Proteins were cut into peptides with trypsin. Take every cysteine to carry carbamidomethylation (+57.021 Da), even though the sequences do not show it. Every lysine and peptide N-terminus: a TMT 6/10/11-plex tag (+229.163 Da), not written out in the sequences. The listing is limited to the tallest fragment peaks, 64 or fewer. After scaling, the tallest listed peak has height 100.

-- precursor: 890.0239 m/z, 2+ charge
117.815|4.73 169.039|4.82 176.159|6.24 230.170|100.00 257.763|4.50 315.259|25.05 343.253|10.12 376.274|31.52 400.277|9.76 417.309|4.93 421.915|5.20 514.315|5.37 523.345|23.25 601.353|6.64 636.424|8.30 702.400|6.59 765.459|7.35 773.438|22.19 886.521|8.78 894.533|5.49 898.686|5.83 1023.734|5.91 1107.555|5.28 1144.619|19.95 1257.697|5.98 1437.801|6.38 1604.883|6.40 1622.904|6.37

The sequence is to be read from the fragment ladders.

The precursor has m/z 890.0239 and charge 2+, which gives a neutral mass of 1778.033 Da.

The y series is read from the C-terminus and starts from water plus a proton (19.018):
y1 376.274: +357.256 = K(+229.16)
y2 523.345: +147.071 = F
y3 636.424: +113.079 = L/I
y4 765.459: +129.035 = E
Step from the last y ion to MH+: 1013.58 = a stretch of undetermined residues

Stepping through the b ions from the N-terminus, beginning from a proton (1.007):
b1 343.253: +342.246 = L/I with the terminal +229.16
b2 400.277: +57.024 = G
b3 514.315: +114.038 = N
b4 601.353: +87.038 = S
b5 702.400: +101.047 = T
b6 773.438: +71.038 = A
b7 886.521: +113.083 = L/I

Given the precursor mass, the b ion at 886.521 and the y ion at 765.459 break bonds that are 128.07 apart: Q

The peptide assignment is IGNSTAIQELFK, for which the calculated mass is 1778.034 Da. The mass differences alone cannot distinguish L from I.

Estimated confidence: very strong, 99%
Peak annotations:
230.170  tag ion
315.259  a_1+
343.253  b_1+
376.274  y_1+
400.277  b_2+
514.315  b_3+
523.345  y_2+
601.353  b_4+
636.424  y_3+
702.400  b_5+
765.459  y_4+
773.438  b_6+
886.521  b_7+